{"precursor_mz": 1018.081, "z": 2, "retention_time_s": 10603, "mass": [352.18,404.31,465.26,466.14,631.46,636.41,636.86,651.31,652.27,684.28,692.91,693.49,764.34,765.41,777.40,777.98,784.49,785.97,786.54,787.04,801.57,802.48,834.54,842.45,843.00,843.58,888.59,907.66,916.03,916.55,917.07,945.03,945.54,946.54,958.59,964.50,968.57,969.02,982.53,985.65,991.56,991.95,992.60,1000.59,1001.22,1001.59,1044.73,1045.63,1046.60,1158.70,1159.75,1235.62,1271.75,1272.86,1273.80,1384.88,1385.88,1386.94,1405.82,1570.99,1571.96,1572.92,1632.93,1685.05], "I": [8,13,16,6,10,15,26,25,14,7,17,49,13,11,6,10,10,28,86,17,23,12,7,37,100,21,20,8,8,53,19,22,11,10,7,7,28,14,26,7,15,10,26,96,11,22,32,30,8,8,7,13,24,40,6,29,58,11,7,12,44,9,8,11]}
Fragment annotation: 352.18 (y3); 465.26 (y4); 651.31 (y5); 764.34 (y6); 991.56 (y8); 404.31 (b1); 631.46 (b3); 801.57 (b5); 888.59 (b6); 945.54 (b7); 1044.73 (b8); 1158.70 (b9); 1271.75 (b10); 1384.88 (b11); 1570.99 (b12); 784.49 (b5-17); 466.14 (y4 13C); 802.48 (b5 13C)
Peptide: [+304.2071]-VNLGLSGVNILWIFGE (0.99)
Modified residues: a TMTpro tag on the N-terminus | Formula: C90[13C]7H152N20[15N]2O25 | Calculated mass: 2034.1475 Da | Cleavages seen: 11 of 15 | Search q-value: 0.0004 | Species: Homo sapiens | Precursor neutral mass: 2034.147 Da | Residues whose order the peaks leave open: N2-L3, G4-L5, F14-E16

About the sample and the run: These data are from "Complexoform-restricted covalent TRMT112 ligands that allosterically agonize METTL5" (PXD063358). organism=Homo sapiens. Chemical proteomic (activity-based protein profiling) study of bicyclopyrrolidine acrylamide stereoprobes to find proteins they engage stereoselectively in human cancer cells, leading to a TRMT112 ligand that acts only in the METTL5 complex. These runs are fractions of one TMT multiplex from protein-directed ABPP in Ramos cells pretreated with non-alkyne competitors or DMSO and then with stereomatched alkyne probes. Sample details: strain: Ramos; material: cells; extract: streptavidin enrichment of probe-labelled proteins (protein-directed ABPP); method: TMT multiplex, MS3, Orbitrap; multiplexed conditions: DMSO or competitors FWG-1A, FWG-1B, FWG-2A, FWG-2B (50 µM, 3 h) followed by alkyne probes FWG-3A, FWG-3B, FWG-4A, FWG-4B (10 µM, 1 h); fraction: 01. The proteins underwent trypsin digestion. Precursors were fragmented using CID. Fragment tolerance: 0.5 m/z.